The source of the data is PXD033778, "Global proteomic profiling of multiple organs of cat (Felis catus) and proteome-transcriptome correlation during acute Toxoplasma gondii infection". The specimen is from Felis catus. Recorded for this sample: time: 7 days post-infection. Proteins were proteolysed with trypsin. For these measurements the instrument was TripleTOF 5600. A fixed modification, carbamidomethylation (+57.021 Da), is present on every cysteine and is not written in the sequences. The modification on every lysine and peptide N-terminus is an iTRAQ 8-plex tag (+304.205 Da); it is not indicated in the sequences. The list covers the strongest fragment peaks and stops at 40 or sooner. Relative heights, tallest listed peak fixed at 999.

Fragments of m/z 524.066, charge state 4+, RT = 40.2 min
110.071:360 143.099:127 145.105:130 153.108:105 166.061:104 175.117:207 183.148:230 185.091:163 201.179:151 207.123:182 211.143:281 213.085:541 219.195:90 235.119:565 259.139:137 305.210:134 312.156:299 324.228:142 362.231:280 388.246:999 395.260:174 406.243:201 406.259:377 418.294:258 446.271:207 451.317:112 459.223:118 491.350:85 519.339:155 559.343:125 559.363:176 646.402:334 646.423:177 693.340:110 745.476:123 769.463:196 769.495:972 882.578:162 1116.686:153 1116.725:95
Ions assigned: {"imm(H)": 110.071, "y1": 175.117, "y2-17": 259.139, "tag ion": 305.210, "int(PDV)": 312.156, "int(LPL)": 324.228, "b1": 406.259, "y4": 446.271, "int(PDVF)": 459.223, "a2": 491.350, "b2": 519.339, "y5": 559.363, "y7": 769.495, "y8": 882.578, "y10": 1116.686}
Top candidate: TIPDVFPHLPLIAVTR
Conf.: very strong
Calculated mass: 2092.2352 Da
Cleavages seen: 8 of 15
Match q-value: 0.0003
Source protein: Lon protease homolog, mitochondrial (LONP1, A0ABI7ZML1)
Protein positions: 117-132
Taxon: Felis catus